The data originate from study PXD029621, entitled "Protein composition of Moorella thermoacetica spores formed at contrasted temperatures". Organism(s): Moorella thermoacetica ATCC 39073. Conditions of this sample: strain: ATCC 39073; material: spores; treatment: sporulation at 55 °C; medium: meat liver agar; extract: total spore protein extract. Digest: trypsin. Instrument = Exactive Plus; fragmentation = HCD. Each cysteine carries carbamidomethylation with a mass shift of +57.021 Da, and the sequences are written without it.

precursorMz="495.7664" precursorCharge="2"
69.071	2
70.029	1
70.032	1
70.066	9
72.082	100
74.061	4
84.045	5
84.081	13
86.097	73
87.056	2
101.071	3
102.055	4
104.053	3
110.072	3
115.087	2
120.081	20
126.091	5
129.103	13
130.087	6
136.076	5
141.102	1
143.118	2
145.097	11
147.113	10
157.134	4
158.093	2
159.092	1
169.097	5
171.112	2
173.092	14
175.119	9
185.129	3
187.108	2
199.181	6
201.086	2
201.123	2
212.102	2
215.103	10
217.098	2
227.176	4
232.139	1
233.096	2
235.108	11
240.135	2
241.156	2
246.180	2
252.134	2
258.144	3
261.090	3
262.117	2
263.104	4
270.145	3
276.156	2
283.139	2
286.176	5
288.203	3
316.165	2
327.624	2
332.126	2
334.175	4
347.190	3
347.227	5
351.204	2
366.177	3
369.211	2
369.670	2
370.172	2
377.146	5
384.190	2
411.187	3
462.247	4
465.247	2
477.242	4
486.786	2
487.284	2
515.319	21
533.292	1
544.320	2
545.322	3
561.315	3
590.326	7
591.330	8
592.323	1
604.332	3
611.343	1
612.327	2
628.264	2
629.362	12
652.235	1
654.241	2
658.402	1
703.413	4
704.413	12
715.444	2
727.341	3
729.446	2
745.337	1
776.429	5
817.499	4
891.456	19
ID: VN[+0.9840]FNPATVK
How sure: firm
Modifications: deamidation on N2
Chemical formula: C45H71N11O14
Monoisotopic mass: 989.5182 Da
Precursor mass error: +0.1 ppm
Share of listed intensity explained: 47%
Order taken from the database: P5-A6
Peaks accounted for: {"y1": 147.113, "y2": 246.180, "y3": 347.227, "y5": 515.319, "y6": 629.362, "y7": 776.429, "y8": 891.456, "b2": 215.103, "y1-H2O": 129.103, "y1-NH3": 130.087, "y4-NH3++": 201.123, "b7-H2O": 727.341, "a2": 187.108, "a3": 334.175, "internal PAT-H2O": 252.134, "internal PAT": 270.145, "internal NPA": 283.139, "internal PATV": 369.211, "internal N[+0.9840]FN": 377.146, "internal NPAT": 384.190, "imm(P)": 70.066, "imm(V)": 72.082, "imm(T)": 74.061, "imm(K-NH3)": 84.081, "imm(N)": 87.056, "imm(F)": 120.081}